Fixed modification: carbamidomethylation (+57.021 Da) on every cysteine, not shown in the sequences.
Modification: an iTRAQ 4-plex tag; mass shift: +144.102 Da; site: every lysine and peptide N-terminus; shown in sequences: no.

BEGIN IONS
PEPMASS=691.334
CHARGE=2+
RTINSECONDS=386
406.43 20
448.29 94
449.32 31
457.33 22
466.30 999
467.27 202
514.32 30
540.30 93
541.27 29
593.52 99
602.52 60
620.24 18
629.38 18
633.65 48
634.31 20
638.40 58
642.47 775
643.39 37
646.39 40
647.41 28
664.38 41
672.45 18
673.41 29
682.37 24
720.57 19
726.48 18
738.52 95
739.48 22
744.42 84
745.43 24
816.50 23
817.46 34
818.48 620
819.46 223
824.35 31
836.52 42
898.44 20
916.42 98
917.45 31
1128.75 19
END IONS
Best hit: RRT[Phospho]PT[Phospho]PPPR
P(correct): 0.98
Modifications: phosphorylation on T3 and phosphorylation on T5; Molecular formula: C50[13C]3H94N19[15N]O19P2; From protein: Serine/arginine repetitive matrix protein 1 (SRRM1, Q8IYB3); Species: Homo sapiens; Measured neutral mass: 1380.653 Da; Order not shown by the fragments: R1-R2, P4-T5, P6-R9
Annotated peaks: y4 at 466.30, parent-H3PO4++ at 642.47, b5-H3PO4 at 818.48, b5-H3PO4 iso1 at 819.46, y4 iso1 at 467.27, b5 at 916.42, y4-H2O at 448.29, b3-H3PO4 at 540.30, y6 at 744.42, b3 at 638.40, y6-H3PO4 at 646.39, b5 iso1 at 917.45, parent-H2O++ at 682.37, y6 iso1 at 745.43, b2 at 457.33, b5-H2O at 898.44, y5-H2O at 629.38

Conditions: The sample derives from Homo sapiens. Quantitative phosphoproteomics comparing a metastatic clone of the colorectal cancer cell line HCT116 with its non-metastatic parent clone. Sample conditions: strain: HCT116; material: cells; extract: IMAC phosphopeptide enrichment; itraq mix: metastatic clone (116, 117) and non-metastatic parent clone (114, 115). The enzyme used for digestion was trypsin. Spectra from LTQ Orbitrap Velos. MS2 resolution: low (0.5 m/z tolerance).